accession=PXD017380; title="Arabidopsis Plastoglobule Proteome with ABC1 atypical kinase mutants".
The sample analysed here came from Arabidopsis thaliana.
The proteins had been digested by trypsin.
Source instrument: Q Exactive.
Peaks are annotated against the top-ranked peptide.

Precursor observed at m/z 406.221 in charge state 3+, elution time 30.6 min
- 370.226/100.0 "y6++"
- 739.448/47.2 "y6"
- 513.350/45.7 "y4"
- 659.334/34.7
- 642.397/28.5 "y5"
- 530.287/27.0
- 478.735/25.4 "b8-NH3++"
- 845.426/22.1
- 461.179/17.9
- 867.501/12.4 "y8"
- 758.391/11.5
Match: WYGAPELRPK, fairly confident
Explained intensity: 70%; Backbone bonds with an ion: 4 of 9; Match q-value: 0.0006; Precursor neutral mass: 1215.641 Da; Residues the ladder does not order: W1-Y2, G3-A4, L7-K10